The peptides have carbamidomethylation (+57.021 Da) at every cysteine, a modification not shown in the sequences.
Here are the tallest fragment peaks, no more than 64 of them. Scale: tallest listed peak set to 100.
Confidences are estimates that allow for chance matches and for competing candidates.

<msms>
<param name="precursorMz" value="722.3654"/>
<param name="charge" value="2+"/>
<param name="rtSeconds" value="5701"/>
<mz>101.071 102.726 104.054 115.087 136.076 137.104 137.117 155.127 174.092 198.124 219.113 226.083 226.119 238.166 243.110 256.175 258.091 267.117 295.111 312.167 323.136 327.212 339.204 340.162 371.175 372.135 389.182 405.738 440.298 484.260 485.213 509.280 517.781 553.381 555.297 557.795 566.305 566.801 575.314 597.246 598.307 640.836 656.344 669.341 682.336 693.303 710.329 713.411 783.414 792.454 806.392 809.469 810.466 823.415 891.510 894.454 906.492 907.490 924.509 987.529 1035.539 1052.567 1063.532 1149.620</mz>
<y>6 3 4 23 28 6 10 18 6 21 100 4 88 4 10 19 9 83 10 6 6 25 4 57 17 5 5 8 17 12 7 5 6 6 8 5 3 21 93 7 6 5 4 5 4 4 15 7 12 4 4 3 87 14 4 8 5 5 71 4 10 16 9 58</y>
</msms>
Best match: YMPQNPCIIATK(+8.01) 99%
Molecular formula: C57[13C]6H102N14[15N]2O18S2 | Calculated monoisotopic mass: 1442.7141 Da | Precursor mass error: +1.5 ppm | Matched intensity: 77% | Protein: Histone-binding protein RBBP4 (RBBP4, Q09028) | Residues: 132-143 | Precursor neutral mass: 1442.716 Da | Stretches of unproven order: none
Labelled peaks: imm Q at 101.07 | imm M at 104.05 | imm Y at 136.08 | y1-H2O at 137.12 | y1 at 155.13 | internal-PQ-CO at 198.12 | internal-PQ at 226.12 | y2-H2O at 238.17 | internal-QN at 243.11 | y2 at 256.18 | internal-PC at 258.09 | a2 at 267.12 | b2 at 295.11 | y3 at 327.21 | internal-PQN at 340.16 | internal-PCI at 371.18 | internal-NPC at 372.14 | y7²⁺ at 405.74 | y4 at 440.30 | internal-PCII at 484.26 | y9-H2O²⁺ at 517.78 | y5 at 553.38 | internal-PCIIA at 555.30 | y10-H2O²⁺ at 566.31 | y10-NH3²⁺ at 566.80 | y10²⁺ at 575.31 | internal-PQNPC at 597.25 | y11²⁺ at 640.84 | internal-PCIIAT at 656.34 | internal-PQNPCI at 710.33 | y6 at 713.41 | y7-H2O at 792.45 | y7 at 810.47 | y8-H2O at 906.49 | y8-NH3 at 907.49 | y8 at 924.51 | y9-NH3 at 1035.54 | y9 at 1052.57 | y10 at 1149.62

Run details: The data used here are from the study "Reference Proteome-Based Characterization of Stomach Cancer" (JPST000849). The origin of the sample is Homo sapiens. The sample: strain: SNU-5; material: cells; health: stomach cancer; fraction: fraction 7. Proteins were digested with trypsin. The instrument in this experiment was Q Exactive; ions were fragmented by HCD.